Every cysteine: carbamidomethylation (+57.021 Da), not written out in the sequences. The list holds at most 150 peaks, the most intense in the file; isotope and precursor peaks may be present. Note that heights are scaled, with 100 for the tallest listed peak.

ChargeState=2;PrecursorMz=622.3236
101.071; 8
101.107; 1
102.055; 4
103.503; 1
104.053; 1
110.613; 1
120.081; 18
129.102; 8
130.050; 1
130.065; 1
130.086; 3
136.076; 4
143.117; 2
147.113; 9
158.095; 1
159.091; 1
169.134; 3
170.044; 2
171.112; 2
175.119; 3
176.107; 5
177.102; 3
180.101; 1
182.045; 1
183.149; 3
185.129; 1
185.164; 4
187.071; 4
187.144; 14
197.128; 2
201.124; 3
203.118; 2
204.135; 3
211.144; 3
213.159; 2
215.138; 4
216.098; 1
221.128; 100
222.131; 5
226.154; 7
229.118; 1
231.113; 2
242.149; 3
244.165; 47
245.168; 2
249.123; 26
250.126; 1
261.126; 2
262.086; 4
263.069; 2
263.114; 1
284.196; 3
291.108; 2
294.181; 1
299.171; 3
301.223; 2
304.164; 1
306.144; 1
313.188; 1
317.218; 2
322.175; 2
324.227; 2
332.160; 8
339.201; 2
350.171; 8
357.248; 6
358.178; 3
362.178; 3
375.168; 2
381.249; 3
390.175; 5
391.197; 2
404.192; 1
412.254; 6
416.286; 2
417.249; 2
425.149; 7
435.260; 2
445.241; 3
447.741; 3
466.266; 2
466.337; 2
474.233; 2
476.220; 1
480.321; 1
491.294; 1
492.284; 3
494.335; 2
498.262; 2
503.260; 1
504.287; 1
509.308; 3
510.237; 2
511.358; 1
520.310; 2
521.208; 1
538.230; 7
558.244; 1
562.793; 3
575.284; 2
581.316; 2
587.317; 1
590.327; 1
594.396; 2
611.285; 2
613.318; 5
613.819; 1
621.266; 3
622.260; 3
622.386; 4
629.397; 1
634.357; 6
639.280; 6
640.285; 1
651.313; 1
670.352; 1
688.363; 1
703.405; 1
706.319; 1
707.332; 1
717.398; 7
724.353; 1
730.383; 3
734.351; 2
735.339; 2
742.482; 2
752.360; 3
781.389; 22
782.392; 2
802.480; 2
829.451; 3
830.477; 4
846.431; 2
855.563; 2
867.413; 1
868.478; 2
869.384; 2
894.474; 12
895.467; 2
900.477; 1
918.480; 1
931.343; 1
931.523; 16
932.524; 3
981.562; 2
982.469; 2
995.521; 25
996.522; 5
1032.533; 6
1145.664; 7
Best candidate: TFTIM[+15.9949]NYLPK (99%)
Molecular formula: C58H90N12O16S; Theoretical neutral mass: 1242.6318 Da; Bonds covered: 8 of 9; Observed mass: 1242.633 Da; Stretches of unproven order: T1-F2
Labelled peaks:
mz,ion
101.107,Imm-K
104.053,Imm-M
120.081,Imm-F
129.102,y1-H2O
130.086,y1-NH3
136.076,Imm-Y
147.113,y1
183.149,LP-CO internal
187.144,TI-CO internal
197.128,TI-H2O internal
211.144,LP internal
215.138,TI internal
221.128,a2
222.131,a2+i
226.154,y2-H2O
231.113,b2-H2O
244.165,y2
245.168,y2+i
249.123,b2
250.126,b2+i
261.126,IM[+15.9949] internal
262.086,M[+15.9949]N internal
322.175,a3
332.160,b3-H2O
350.171,b3
357.248,y3
375.168,IM[+15.9949]N internal
391.197,y6(2+)
425.149,M[+15.9949]NY internal
445.241,b4-H2O
447.741,y7(2+)
466.266,y8-CH4SO(2+)
476.220,TIM[+15.9949]N internal
498.262,y8(2+)
520.310,y4
538.230,IM[+15.9949]NY internal
562.793,y9-H2O(2+)
590.327,precursor-CH4SO(2+)
613.318,precursor-H2O(2+)
613.819,precursor-H2O(2+)+i
634.357,y5
706.319,b6-H2O
781.389,y6
782.392,y6+i
830.477,y7-CH4SO
869.384,b7-H2O
894.474,y7
931.523,y8-CH4SO
932.524,y8-CH4SO+i
982.469,b8-H2O
995.521,y8
996.522,y8+i

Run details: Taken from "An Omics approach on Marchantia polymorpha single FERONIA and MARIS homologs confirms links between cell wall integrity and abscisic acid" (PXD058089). Organism of origin: Marchantia polymorpha. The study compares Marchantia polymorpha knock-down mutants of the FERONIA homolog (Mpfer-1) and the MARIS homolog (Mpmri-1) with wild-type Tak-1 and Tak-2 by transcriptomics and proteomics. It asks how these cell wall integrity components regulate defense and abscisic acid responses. The sample: run type: fraction series; material: thallus with rhizoids; pooled conditions: Tak-1, Tak-2, Mpfer-1, Mpmri-1; extract: strong cation exchange fractionation; fraction: SCX fraction 5. Cleaved with trypsin. Fragmentation by HCD; spectra measured on Q Exactive Plus.